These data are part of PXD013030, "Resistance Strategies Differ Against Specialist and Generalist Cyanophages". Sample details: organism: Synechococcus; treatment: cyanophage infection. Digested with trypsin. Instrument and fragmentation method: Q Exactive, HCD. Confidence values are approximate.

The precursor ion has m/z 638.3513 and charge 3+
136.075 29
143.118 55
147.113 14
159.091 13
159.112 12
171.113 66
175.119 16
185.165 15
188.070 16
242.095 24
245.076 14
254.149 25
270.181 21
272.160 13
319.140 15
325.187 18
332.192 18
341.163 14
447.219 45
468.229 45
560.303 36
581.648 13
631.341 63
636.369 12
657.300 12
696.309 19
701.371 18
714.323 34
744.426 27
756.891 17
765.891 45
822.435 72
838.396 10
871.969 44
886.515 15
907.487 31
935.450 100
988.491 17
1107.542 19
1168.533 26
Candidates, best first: {"VAVLEEEEKHLFTQLK": "very high"}
Modified residues: none
Intensity explained: 38%
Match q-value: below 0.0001
Peaks accounted for: 147.113 [y1 +K] | 636.369 [y5] | 886.515 [y7 +HL] | 701.371 [y11 2+] | 765.891 [y12 2+ +E] | 822.435 [y13 2+ +L] | 871.969 [y14 2+ +V] | 581.648 [y14 3+] | 907.487 [y15 2+ +A] | 171.113 [b2 +VA] | 270.181 [b3 +V] | 756.891 [y12-H2O 2+] | 143.118 [a2]